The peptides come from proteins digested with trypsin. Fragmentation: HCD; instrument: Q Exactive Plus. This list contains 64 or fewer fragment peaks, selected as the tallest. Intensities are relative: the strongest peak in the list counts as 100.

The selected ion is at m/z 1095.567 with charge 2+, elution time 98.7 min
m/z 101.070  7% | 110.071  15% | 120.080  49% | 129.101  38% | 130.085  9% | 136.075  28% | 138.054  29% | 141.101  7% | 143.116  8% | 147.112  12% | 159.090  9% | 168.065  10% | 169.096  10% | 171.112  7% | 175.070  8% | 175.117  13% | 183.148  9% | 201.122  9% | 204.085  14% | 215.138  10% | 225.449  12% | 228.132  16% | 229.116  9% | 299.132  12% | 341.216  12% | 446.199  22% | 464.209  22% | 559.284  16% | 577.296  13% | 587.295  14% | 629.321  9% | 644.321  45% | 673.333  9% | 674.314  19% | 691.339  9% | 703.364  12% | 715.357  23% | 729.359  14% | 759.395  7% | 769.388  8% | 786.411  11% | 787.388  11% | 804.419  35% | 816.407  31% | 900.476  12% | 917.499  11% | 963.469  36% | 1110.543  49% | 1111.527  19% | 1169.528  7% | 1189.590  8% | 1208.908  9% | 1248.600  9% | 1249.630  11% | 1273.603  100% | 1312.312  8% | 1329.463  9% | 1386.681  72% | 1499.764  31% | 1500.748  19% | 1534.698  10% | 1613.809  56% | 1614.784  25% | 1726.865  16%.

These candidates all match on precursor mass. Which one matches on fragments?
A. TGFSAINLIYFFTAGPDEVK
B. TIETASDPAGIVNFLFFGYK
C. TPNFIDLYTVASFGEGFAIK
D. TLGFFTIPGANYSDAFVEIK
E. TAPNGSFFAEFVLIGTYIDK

Best fit: A
Totals of matched b and y ions: 16 for A, 2 for B, 1 for C, 2 for D and 2 for E.

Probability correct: 90%
Fragment assignments: 120.080 F immonium; 129.101 y1-H2O; 130.085 y1-NH3; 136.075 Y immonium; 147.112 y1; 201.122 internal-EV-CO; 228.132 internal-IN; 229.116 internal-EV; 341.216 internal-INL; 446.199 b5-H2O; 464.209 b5; 559.284 b6-H2O; 577.296 b6; 587.295 y5; 644.321 y6; 673.333 b7-H2O; 674.314 b7-NH3; 691.339 b7; 715.357 y7; 786.411 b8-H2O; 787.388 b8-NH3; 804.419 b8; 816.407 y8; 900.476 b9-NH3; 917.499 b9; 963.469 y9; 1110.543 y10; 1273.603 y11; 1386.681 y12; 1499.764 y13; 1613.809 y14